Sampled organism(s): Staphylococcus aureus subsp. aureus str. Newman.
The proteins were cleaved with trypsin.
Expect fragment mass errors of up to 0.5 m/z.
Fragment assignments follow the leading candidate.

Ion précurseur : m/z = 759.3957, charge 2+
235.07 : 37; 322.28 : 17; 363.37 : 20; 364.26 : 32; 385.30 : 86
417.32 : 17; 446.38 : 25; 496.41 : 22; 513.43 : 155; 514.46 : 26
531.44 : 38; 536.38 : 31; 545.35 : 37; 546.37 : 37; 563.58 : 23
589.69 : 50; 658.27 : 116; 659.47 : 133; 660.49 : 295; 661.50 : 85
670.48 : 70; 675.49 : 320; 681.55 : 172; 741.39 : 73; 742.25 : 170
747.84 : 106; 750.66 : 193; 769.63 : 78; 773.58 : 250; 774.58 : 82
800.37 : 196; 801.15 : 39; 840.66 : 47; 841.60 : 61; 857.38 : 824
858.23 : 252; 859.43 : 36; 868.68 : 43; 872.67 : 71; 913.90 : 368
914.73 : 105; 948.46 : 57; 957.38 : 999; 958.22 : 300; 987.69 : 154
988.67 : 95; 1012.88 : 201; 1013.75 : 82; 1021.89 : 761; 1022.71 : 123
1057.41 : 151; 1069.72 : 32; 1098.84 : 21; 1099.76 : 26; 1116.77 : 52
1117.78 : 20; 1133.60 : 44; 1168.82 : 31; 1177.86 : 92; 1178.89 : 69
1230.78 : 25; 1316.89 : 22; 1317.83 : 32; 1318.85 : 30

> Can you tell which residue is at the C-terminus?
Arginine, R.

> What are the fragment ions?
y4 = 513.43, y5 = 660.49, y6 = 773.58, y7 = 872.67, y8 = 987.69, y10 = 1230.78, y11 = 1317.83, y11^2+ = 659.47, b5 = 531.44, b10 = 1133.60, y4-NH3 = 496.41, y9-NH3 = 1099.76, b8-NH3 = 841.60, b12-NH3 = 1316.89, y3 or b4-NH3 = 385.30, precursor-H2O^2+ = 750.66, y5 M+1 = 661.50, y6 M+1 = 774.58, y8 M+1 = 988.67, y11 M+1 = 1318.85

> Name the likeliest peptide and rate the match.
* SLSNEDVLFQSLR[Label:13C(6)15N(4)] (99%)